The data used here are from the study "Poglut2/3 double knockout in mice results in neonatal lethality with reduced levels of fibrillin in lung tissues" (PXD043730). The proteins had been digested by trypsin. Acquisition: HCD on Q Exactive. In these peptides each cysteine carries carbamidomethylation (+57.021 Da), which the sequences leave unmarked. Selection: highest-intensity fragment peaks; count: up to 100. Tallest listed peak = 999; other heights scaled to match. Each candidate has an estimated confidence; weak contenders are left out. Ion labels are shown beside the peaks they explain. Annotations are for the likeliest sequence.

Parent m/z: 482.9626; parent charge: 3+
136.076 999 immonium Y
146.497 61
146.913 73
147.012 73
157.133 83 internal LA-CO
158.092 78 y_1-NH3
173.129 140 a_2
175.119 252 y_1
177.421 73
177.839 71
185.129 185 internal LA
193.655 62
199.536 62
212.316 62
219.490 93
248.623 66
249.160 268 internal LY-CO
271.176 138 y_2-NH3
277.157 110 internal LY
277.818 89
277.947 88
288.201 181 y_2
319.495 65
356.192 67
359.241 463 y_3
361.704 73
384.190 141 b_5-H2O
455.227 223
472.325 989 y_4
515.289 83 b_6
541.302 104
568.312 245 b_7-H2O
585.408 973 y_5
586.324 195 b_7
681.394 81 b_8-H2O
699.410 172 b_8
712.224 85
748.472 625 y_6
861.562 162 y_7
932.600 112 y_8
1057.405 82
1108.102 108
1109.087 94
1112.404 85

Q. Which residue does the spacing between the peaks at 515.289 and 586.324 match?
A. Delta = 71.035; match: alanine (A) (residue mass 71.037).

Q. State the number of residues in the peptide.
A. The peptide is 14 residues long.

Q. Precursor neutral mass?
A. 1445.866 Da, obtained as 3 × (m/z − 1.00728).

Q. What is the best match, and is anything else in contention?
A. LSGGSLALYLLALR, confident, 99%

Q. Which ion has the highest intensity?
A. The peak at m/z 136.076 is immonium Y: the immonium ion of tyrosine.

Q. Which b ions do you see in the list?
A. b6, b7 and b8.

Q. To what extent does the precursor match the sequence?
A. Calculated m/z: 482.9608; error: +3.7 ppm.